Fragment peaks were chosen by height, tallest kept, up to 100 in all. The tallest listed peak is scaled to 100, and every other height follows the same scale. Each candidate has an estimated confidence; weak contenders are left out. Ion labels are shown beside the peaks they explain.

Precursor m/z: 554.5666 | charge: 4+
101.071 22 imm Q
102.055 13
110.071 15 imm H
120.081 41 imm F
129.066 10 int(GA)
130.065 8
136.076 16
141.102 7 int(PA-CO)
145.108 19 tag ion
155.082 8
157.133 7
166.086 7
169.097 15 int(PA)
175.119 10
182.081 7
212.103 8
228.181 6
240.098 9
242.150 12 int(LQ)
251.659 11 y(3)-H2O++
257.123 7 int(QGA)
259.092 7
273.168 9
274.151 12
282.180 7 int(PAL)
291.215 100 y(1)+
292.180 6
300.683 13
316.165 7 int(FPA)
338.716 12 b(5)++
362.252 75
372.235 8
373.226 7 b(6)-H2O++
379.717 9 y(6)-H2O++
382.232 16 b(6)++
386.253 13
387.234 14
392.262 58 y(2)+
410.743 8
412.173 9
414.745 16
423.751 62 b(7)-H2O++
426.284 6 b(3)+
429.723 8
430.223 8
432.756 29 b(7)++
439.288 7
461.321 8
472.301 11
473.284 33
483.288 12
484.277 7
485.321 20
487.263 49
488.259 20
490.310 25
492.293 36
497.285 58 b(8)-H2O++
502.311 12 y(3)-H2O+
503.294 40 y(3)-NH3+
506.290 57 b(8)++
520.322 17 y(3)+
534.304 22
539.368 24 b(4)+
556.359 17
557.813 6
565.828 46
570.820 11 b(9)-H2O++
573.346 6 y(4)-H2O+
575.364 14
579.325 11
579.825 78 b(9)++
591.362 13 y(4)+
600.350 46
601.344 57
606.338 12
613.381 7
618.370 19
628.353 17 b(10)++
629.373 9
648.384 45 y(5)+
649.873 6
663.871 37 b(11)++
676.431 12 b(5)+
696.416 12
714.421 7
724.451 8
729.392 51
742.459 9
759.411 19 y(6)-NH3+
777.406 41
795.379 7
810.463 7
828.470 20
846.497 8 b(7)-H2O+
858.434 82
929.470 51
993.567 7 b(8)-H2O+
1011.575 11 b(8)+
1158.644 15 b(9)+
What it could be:
- [iTRAQ4plex]-PALLHSTFFPALQGAQTK[iTRAQ4plex]: 0.99
Formula: C98[13C]6H163N25[15N]2O26; Monoisotopic mass: 2214.2405 Da; Precursor error: -1.4 ppm; Explained intensity: 46%; Backbone bonds with an ion: 14 of 17; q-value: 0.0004; Taxon: Mus musculus; Neutral mass: 2214.237 Da

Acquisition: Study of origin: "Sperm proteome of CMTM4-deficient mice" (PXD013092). The sample comes from Mus musculus. The sample: material: sperm; itraq mix: Cmtm4 knockout and wild type. Proteolysis was carried out with trypsin. Instrument used: Q Exactive.